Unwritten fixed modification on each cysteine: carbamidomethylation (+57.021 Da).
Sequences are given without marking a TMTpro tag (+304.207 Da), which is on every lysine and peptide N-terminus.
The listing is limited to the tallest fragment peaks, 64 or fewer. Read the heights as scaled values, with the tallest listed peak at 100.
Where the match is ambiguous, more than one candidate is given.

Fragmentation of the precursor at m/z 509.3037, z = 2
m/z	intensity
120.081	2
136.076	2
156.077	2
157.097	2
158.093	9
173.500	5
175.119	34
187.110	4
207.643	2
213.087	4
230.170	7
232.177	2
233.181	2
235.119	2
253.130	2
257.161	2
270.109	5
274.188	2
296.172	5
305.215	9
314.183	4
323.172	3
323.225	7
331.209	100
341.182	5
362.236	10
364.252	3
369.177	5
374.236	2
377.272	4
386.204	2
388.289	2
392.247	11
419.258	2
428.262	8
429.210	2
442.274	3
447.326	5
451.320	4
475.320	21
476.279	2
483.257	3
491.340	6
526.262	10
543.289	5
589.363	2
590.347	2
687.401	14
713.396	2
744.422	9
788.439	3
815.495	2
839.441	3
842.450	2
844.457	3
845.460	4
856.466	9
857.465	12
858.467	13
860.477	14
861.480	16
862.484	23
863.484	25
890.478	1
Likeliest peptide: GLPDGVR, 90%
Modified residues: only the fixed ones | Calculated mass: 1016.5939 Da | Backbone bonds with an ion: 5 of 6 | Observed mass: 1016.593 Da | Order not fixed by the main ion series: P3-D4
Peak identities:
internal-GV 157.097
y1-NH3+ 158.093
y1+ 175.119
internal-PD 213.087
y2-NH3+ 257.161
internal-PDG 270.109
y2+ 274.188
whole tag 305.215
y3-NH3+ 314.183
y3+ 331.209
b1+ 362.236
internal-PDGV 369.177
y4-NH3+ 429.210
a2+ 447.326
b2+ 475.320
y5-NH3+ 526.262
y5+ 543.289
b4+ 687.401
b5+ 744.422

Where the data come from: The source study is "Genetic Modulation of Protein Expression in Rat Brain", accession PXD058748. Origin (species): Rattus norvegicus. Sample details: material: whole brain. Enzyme used for proteolysis: trypsin. MS/MS on Orbitrap Fusion, fragmentation by HCD.